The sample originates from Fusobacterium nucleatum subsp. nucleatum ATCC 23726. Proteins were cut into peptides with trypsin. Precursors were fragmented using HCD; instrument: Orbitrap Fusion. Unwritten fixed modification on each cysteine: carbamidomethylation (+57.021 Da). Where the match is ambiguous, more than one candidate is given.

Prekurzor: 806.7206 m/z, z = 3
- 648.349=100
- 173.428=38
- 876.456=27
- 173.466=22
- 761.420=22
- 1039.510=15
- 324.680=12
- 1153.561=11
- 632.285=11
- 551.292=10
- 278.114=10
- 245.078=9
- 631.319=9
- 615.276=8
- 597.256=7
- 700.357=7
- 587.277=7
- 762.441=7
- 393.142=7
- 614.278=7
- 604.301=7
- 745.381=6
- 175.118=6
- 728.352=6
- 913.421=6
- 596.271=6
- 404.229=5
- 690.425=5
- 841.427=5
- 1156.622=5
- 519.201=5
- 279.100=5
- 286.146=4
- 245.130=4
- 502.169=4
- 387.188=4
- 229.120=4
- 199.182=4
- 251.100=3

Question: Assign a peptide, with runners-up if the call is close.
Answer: STTDNILIDEYNYDIPFTQR
Reliability: highly likely, 90%
Next best: STTDNILLDEYNYDIPFTQR [less likely, 10%]

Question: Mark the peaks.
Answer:
| m/z | ion |
|---|---|
| 175.118 | y1 |
| 229.120 | internal-ID |
| 245.078 | internal-DE |
| 245.130 | internal-PF |
| 278.114 | internal-YN |
| 286.146 | y2-NH3 |
| 324.680 | y5 2+ |
| 393.142 | internal-NYD |
| 404.229 | y3 |
| 502.169 | b5-NH3 |
| 519.201 | b5 |
| 551.292 | y4 |
| 614.278 | b6-H2O |
| 631.319 | y5-NH3 |
| 632.285 | b6 |
| 648.349 | y5 |
| 728.352 | b7-NH3 |
| 745.381 | b7 |
| 761.420 | y6 |
| 841.427 | b8-NH3 |
| 876.456 | y7 |
| 1039.510 | y8 |
| 1153.561 | y9 |

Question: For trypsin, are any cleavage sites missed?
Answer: The peptide contains none.

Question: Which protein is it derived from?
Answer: phosphoserine phosphatase (HMPREF0397_1812, D5RF54), residues 270 to 289.

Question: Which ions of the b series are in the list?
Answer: b5, b6 and b7.